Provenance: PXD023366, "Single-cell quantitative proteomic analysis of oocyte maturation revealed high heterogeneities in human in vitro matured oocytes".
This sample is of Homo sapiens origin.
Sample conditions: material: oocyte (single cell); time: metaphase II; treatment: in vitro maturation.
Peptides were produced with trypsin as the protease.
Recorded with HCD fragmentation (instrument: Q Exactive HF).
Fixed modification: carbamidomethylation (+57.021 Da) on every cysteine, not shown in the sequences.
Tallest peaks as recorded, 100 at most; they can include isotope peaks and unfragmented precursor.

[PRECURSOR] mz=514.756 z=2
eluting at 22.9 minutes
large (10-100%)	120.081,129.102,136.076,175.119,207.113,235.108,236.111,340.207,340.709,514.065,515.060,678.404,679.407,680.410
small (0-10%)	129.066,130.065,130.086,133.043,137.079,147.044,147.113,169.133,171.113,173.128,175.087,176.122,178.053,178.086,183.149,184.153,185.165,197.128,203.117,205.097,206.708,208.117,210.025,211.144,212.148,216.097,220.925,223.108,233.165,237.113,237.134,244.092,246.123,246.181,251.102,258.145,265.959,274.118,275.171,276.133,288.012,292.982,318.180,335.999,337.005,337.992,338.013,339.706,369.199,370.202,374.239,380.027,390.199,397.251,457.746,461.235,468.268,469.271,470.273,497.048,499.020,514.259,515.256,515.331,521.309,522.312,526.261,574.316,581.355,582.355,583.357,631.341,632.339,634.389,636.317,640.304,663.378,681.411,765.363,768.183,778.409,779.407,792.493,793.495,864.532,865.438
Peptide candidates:
* YSFGLANEK (very high)
Modified residues: none
Molecular formula: C47H69N11O15
Theoretical neutral mass: 1027.4975 Da
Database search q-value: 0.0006
Neutral mass: 1027.497 Da
Annotation:
  120.081 imm F
  129.102 y1-H2O
  130.086 y1-NH3
  136.076 imm Y
  137.079 imm Y isotope
  147.113 y1
  223.108 a2
  251.102 b2
  258.145 y2-H2O
  318.180 internal-FGL
  390.199 y3
  461.235 y4
  574.316 y5
  631.341 y6
  632.339 y6 isotope
  778.409 y7
  779.407 y7 isotope
  865.438 y8